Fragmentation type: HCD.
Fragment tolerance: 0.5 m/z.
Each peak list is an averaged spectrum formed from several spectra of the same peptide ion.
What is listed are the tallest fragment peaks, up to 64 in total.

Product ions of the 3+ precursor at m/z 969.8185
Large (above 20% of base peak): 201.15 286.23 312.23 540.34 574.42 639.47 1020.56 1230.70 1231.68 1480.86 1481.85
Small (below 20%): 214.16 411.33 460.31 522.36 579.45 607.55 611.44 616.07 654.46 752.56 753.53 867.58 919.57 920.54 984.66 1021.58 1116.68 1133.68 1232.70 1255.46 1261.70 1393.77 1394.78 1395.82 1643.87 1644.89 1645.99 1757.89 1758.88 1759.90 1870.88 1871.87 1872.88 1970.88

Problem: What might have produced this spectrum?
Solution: GLDIPDVEVVINYSYPLTTEDYVHR (confidence 99%)

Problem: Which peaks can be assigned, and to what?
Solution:
- b(3), 286.23
- y(2), 312.23
- y(3), 411.33
- y(7) 2+, 460.31
- y(4), 574.42
- b(6), 611.44
- y(10) 2+, 616.07
- y(7), 919.57
- y(8), 1020.56
- y(8) isotope, 1021.58
- y(9)-NH3, 1116.68
- y(9), 1133.68
- y(10), 1230.70
- y(10) isotope, 1231.68
- y(21) 2+, 1255.46
- y(11), 1393.77
- y(11) isotope, 1394.78
- y(12), 1480.86
- y(12) isotope, 1481.85
- y(13), 1643.87
- y(13) isotope, 1644.89
- y(14), 1757.89
- y(14) isotope, 1758.88
- y(15), 1870.88
- y(15) isotope, 1871.87

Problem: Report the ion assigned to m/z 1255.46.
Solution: Ion y(21) 2+ is the peak at m/z 1255.46: the last 21 residues (PDVEVVINYSYPLTTEDYVHR), charge 2+.

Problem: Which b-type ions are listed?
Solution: b3 and b6.

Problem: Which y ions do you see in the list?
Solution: y2, y3, y4, y7, y8, y9, y10, y11, y12, y13, y14, y15 and y21.